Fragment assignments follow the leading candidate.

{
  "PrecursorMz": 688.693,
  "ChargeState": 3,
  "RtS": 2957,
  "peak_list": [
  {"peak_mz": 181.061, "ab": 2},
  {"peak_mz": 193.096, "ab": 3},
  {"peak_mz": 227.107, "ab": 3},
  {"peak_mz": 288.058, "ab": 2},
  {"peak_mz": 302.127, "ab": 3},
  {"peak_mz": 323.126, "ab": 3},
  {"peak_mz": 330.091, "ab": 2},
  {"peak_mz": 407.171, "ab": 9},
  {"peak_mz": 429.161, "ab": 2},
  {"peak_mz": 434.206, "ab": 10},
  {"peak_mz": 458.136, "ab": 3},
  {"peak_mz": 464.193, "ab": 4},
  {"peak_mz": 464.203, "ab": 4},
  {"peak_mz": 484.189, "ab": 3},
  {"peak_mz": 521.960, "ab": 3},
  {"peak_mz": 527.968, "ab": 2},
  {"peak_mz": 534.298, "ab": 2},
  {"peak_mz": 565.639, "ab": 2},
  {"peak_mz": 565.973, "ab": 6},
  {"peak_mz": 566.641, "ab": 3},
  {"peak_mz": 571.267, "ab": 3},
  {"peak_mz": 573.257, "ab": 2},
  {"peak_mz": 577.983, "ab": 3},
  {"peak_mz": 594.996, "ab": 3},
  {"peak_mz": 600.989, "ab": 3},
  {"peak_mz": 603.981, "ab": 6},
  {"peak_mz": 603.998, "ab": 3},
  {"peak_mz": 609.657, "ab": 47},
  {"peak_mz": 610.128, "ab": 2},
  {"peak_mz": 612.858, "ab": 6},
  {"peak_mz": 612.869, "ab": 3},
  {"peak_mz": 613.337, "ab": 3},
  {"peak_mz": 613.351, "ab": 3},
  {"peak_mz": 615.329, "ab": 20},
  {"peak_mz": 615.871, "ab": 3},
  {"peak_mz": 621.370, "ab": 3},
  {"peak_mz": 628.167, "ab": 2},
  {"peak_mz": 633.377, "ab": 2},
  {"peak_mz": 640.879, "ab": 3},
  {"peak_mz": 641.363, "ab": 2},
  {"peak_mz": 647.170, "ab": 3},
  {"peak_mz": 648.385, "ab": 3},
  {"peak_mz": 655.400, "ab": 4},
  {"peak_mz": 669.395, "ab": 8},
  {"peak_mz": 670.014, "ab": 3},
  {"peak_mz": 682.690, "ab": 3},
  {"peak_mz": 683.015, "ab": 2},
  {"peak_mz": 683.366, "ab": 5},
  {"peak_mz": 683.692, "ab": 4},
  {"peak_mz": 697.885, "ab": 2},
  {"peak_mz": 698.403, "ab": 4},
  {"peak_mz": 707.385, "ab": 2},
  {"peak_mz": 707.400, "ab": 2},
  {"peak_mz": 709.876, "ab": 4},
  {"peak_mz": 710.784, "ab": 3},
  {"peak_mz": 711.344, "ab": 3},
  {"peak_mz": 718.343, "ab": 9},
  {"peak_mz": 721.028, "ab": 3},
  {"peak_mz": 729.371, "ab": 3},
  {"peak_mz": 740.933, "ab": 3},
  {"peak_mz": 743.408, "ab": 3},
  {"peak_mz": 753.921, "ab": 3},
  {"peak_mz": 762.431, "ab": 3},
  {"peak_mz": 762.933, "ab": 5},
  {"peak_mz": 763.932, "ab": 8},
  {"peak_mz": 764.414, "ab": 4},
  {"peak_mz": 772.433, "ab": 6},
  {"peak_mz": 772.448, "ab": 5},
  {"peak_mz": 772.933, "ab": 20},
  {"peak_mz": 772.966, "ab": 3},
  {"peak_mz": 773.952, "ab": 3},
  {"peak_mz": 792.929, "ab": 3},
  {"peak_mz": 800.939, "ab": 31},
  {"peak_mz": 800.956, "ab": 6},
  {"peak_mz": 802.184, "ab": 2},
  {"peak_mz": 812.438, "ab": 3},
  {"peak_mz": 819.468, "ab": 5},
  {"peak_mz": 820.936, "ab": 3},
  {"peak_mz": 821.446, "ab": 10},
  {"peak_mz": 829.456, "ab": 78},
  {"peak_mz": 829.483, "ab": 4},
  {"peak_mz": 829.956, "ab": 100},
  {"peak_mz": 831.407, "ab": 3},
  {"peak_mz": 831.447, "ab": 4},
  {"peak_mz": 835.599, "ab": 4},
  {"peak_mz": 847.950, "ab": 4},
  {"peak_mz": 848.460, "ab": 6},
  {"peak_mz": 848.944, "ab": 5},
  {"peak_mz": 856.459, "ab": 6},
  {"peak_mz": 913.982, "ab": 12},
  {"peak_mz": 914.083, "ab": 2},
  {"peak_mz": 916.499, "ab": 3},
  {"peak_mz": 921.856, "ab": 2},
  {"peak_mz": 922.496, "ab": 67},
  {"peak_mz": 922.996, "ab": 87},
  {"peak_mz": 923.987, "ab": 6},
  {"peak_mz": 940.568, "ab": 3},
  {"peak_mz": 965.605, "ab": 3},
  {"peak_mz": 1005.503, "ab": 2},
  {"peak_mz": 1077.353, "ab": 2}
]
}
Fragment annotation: 434.206 -> y4; 571.267 -> y5 +H; 718.343 -> y6 +F; 831.407 -> y7 +L; 772.433 -> y13(2+); 800.939 -> y14(2+) +G; 829.456 -> y15(2+) +G; 922.496 -> y16(2+) +W; 615.329 -> y16(3+); 407.171 -> b3 +GYW; 464.193 -> b4 +G; 820.936 -> y15-17(2+); 913.982 -> y16-17(2+); 193.096 -> a2; 682.690 -> precursor-18(3+); 683.015 -> precursor-17(3+); 829.956 -> y15(2+) 13C; 922.996 -> y16(2+) 13C
Best hit: GYWGGPAFLRKLFHLGMN - very likely, 90%
Modified residues: none | Calculated monoisotopic mass: 2063.0564 Da | Intensity explained: 57% | Backbone bonds with an ion: 8 of 17 | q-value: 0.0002 | Protein: Sulfide:quinone oxidoreductase, mitochondrial (Sqor, Q9R112) | Position in protein: 433-450 | Neutral mass: 2063.057 Da | Order not fixed by the main ion series: G1-Y2, P6-K11, L15-N18

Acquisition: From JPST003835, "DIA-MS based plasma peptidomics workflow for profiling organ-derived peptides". Sample from Mus musculus. Peptides analyzed as is, no protease digest. MS used: timsTOF HT.